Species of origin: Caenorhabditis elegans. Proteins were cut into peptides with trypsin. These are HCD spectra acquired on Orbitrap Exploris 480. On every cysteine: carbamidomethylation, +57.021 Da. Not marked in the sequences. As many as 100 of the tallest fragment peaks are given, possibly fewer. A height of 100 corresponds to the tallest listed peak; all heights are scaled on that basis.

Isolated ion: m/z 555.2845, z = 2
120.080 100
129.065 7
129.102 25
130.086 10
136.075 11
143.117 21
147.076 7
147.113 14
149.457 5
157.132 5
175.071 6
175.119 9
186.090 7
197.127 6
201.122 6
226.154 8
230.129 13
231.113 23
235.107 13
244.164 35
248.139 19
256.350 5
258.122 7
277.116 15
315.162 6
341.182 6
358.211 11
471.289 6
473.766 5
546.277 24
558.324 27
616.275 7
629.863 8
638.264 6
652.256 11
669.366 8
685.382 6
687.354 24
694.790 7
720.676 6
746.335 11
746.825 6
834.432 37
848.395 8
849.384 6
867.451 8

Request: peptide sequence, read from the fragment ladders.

From precursor m/z 555.2845 and charge 2+, the neutral mass comes to 1108.554 Da.

Series: y; read from: C-terminus; start: water plus a proton (19.018):
y1 147.113: +128.095 = K
y2 244.164: +97.051 = P
y3 358.211: +114.047 = N
y4 471.289: +113.078 = L/I
y5 558.324: +87.035 = S
y6 687.354: +129.030 = E
y7 834.432: +147.078 = F
Remainder from the last y ion to MH+: 275.13 = a gap that fits F + Q, or K + M(+15.99) (order open)

That gives [275.13]FESLNPK; these steps do not settle the rest. I and L are not distinguished.

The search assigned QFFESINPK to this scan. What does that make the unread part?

- QF: calculated 275.127, observed 275.13
The whole peptide comes to 1108.555 Da, against 1108.554 measured.

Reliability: 99%
Fragment assignments:
y1: 147.113
y2: 244.164
y3: 358.211
y4: 471.289
y5: 558.324
y6: 687.354
y7: 834.432
y1-H2O: 129.102
y1-NH3: 130.086
y2-H2O: 226.154
y3-NH3: 341.182
b2-H2O: 258.122
b7-H2O: 848.395
b7-NH3: 849.384
a2: 248.139
p-H2O^2: 546.277
SI internal: 201.122
FE internal: 277.116
SIN internal: 315.162
imm(F): 120.080